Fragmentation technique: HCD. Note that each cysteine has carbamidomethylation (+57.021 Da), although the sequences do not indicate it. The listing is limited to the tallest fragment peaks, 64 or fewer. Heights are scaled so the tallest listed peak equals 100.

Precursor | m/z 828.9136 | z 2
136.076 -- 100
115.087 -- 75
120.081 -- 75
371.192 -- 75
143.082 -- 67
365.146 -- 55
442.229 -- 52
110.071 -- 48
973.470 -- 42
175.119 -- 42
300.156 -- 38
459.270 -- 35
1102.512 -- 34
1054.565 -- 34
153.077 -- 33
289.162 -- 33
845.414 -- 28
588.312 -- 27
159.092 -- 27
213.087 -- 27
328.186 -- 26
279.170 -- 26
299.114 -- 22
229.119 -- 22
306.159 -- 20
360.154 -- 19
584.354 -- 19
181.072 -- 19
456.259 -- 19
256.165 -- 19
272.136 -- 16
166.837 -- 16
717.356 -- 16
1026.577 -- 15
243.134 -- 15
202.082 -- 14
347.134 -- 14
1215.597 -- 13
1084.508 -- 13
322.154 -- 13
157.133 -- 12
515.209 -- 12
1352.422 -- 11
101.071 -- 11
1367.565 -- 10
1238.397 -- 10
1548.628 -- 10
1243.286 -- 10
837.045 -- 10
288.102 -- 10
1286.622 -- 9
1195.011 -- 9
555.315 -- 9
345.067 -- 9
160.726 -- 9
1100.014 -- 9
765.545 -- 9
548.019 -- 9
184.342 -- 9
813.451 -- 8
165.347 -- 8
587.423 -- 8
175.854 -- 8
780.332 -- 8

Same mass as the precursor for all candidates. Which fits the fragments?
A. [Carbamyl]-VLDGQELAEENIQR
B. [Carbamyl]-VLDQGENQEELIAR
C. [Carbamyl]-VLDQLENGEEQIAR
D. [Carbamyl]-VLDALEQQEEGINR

Candidate D: [Carbamyl]-VLDALEQQEEGINR. The b and y ions that match come to 5 for A, 5 for B, 5 for C and 14 for D.

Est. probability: 99%
Marked peaks: 175.119 [y1]; 289.162 [y2]; 459.270 [y4]; 588.312 [y5]; 717.356 [y6]; 845.414 [y7]; 973.470 [y8]; 1102.512 [y9]; 1215.597 [y10]; 143.082 [b1]; 256.165 [b2]; 371.192 [b3]; 442.229 [b4]; 555.315 [b5]; 272.136 [y2-NH3]; 1084.508 [y9-H2O]; 115.087 [a1]; 300.156 [internal LDA]; 515.209 [internal EQQE]; 101.071 [imm. Q]